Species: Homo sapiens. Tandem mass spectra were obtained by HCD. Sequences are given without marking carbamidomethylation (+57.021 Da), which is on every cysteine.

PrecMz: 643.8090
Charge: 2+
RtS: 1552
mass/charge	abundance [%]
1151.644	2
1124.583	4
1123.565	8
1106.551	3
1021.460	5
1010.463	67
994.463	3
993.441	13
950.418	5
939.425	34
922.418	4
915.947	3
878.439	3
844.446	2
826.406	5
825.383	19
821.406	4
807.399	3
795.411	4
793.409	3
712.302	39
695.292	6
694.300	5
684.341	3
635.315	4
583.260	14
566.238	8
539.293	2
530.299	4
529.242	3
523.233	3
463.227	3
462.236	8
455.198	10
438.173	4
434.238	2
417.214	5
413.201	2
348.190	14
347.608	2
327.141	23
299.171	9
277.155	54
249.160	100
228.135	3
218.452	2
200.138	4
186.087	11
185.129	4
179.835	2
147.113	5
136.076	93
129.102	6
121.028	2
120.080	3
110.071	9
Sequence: YLANIEQQHGN
Assignment confidence: 99%
Formula: C55H83N17O19
Backbone bonds with an ion: 8 of 10
Protein match: Nuclear pore complex protein Nup50 (NUP50, Q9UKX7)
Residues: 193-203
Measured neutral mass: 1285.603 Da
Stretches of unproven order: H9-N11
Assigned peaks: a2+ (249.160), imm Y (136.076), y9+ (1010.463), b2+ (277.155), y6+ (712.302), y8+ (939.425), y3+ (327.141), y7+ (825.383), b3+ (348.190), y5+ (583.260), y9-NH3+ (993.441), internal-AN (186.087), y4+ (455.198), internal-LAN (299.171), imm H (110.071), y10+ (1123.565), b4+ (462.236), y5-NH3+ (566.238), y6-H2O+ (694.300), y4-NH3+ (438.173), internal-NI-CO (200.138), internal-LA (185.129), internal-NI (228.135), y7++ (413.201), a4+ (434.238)